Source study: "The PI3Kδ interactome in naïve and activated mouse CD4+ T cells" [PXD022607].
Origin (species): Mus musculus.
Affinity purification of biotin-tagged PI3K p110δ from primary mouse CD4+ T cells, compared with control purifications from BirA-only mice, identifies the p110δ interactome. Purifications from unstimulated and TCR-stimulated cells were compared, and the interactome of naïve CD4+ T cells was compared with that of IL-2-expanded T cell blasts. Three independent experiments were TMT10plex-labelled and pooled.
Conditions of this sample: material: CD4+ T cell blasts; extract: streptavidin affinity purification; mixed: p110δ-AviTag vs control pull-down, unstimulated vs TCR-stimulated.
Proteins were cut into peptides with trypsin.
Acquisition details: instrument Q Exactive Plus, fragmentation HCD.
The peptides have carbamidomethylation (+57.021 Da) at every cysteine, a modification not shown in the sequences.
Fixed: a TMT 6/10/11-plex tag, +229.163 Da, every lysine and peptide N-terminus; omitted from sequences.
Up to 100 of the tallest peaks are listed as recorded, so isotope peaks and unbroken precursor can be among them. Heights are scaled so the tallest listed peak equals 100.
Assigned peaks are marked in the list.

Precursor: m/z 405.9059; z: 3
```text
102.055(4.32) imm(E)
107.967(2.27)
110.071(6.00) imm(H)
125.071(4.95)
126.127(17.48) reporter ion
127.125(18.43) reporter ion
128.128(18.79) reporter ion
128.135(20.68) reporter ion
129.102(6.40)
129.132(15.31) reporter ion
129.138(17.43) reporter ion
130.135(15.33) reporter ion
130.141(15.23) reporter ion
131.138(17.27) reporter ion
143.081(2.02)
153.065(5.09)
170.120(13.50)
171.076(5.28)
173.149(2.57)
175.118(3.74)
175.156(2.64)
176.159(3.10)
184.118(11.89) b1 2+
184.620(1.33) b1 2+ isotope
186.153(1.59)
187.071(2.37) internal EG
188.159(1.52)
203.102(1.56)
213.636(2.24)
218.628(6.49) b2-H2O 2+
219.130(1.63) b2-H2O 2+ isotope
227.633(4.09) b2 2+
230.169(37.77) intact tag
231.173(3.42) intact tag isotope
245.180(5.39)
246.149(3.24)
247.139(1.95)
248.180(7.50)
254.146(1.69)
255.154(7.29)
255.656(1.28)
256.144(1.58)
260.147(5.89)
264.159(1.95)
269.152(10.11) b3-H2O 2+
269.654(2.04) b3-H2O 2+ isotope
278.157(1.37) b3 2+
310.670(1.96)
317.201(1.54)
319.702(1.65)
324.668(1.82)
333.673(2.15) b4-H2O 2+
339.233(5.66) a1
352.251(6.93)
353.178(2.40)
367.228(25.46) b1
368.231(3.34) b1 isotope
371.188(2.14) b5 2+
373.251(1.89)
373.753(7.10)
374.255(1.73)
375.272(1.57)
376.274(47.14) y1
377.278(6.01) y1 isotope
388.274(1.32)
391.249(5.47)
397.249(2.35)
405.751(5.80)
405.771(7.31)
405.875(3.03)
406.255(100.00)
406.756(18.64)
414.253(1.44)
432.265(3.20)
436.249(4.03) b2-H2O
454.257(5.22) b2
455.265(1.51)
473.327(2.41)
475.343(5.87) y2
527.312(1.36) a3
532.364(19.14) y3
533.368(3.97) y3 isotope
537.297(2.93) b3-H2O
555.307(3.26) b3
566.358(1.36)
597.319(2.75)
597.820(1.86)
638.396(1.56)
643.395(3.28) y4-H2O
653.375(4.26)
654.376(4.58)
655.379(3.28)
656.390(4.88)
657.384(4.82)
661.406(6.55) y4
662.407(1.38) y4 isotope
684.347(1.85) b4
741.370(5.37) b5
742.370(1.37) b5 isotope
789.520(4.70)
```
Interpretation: HSTEGVK (very strong)
Elemental formula: C47[13C]8H92N12[15N]2O16; Monoisotopic mass: 1214.7025 Da; Explained intensity: 57%; Source protein: Poly(A) polymerase alpha (Papola, Q61183); Residues: 508-514; Species: Mus musculus; Precursor neutral mass: 1214.696 Da